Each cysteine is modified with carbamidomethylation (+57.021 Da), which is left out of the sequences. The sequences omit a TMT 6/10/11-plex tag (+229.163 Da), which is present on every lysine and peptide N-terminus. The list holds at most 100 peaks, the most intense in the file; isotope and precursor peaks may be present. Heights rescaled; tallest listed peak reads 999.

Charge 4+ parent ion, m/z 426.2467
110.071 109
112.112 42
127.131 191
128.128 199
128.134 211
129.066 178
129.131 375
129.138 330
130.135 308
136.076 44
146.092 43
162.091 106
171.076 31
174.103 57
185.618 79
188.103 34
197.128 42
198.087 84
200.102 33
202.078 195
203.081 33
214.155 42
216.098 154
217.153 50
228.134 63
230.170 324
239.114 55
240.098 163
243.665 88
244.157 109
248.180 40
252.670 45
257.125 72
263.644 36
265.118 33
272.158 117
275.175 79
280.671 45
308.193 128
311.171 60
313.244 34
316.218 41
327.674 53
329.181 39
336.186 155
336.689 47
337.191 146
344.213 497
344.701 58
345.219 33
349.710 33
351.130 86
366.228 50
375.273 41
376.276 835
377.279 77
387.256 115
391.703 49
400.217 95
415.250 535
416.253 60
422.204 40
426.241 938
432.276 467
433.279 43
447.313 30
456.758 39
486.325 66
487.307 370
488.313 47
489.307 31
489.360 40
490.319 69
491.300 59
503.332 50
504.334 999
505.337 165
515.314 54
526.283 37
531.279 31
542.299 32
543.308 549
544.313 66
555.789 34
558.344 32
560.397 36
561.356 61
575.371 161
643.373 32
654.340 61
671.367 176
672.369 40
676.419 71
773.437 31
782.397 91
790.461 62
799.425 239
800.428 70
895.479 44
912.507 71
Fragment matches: y1 +K (376.28) | y2 +Q (504.33) | y2++ (252.67) | y3 +A (575.37) | y4 +T (676.42) | y5 +N (790.46) | b1 +N (344.21) | b2 +A (415.25) | b3 +Q (543.31) | b4 +Q (671.37) | b5 +Q (799.43) | b6 +L (912.51) | y2-H2O (486.33) | y2-NH3 (487.31) | y2-NH3++ (244.16) | y3-NH3 (558.34) | y5-NH3 (773.44) | b3-NH3 (526.28) | b4-NH3 (654.34) | b5-NH3 (782.40) | b6-NH3 (895.48) | a1 (316.22) | a2 (387.26) | a3 (515.31) | a4 (643.37) | internal-NT-CO (188.10) | internal-NT-H2O (198.09) | internal-AQ (200.10) | internal-NT (216.10) | internal-LN (228.13) | internal-QQ (257.13) | internal-LNT-H2O (311.17) | internal-LNT (329.18) | internal-LNTA (400.22) | tag ion (230.17) | tag reporter (127.13) | tag reporter (128.13) | tag reporter (128.13) | tag reporter (129.13) | tag reporter (129.14) | tag reporter (130.14) | b1 iso1 (345.22) | y1 iso1 (377.28) | b2 iso1 (416.25) | y2-NH3 iso1 (488.31) | y2 iso1 (505.34) | b3 iso1 (544.31) | b4 iso1 (672.37) | b5 iso1 (800.43)
Proposed peptides:
1. NAQQQLNTAQK 0.99
PTMs: only the fixed ones; Precursor mass error: +0.1 ppm; Share of listed intensity explained: 65%; Backbone bonds with an ion: 10 of 10

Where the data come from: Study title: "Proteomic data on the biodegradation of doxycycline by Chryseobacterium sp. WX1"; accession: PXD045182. In terms of species, the sample is from Chryseobacterium sp. P567. Experimental condition: strain: WX1; material: cells; time: 24 h; medium: doxycycline degradation medium. The sample was digested using trypsin. Data were collected with HCD fragmentation on Orbitrap Exploris 480.